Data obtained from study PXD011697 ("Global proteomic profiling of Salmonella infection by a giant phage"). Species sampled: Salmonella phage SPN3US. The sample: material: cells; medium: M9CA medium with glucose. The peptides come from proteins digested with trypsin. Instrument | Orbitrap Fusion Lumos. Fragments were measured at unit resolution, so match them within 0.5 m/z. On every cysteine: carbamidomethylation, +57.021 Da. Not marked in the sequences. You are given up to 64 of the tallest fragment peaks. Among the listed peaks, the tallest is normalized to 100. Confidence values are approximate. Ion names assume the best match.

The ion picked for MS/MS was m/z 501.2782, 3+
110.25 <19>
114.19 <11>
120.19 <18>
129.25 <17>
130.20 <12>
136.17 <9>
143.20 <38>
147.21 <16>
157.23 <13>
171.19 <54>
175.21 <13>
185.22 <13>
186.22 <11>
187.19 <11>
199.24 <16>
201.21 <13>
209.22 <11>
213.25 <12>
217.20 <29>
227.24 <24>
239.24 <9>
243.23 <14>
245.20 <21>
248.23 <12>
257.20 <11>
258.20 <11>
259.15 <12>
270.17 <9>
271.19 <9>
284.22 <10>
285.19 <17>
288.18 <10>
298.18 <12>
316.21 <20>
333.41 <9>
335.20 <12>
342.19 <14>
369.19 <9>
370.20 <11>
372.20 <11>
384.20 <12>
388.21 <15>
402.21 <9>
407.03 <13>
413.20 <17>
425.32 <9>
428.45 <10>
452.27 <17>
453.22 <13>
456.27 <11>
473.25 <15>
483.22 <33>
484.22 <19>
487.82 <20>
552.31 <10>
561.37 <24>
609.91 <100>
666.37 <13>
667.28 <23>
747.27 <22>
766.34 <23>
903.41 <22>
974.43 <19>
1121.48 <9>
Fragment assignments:
- 248.23: y2
- 335.20: y3
- 667.28: y6
- 766.34: y7
- 384.20: y7^2
- 903.41: y8
- 452.27: y8^2
- 974.43: y9
- 487.82: y9^2
- 1121.48: y10
- 561.37: y10^2
- 609.91: y11^2
- 666.37: y12^2
- 171.19: b2
- 284.22: b3
- 143.20: a2
Peptide matches:
  VALPFAHVNAFSTK [0.99]
PTMs: none | Elemental formula: C71H108N18O18 | Precursor error: +2.6 ppm | Intensity explained: 38% | Backbone bonds with an ion: 9 of 13 | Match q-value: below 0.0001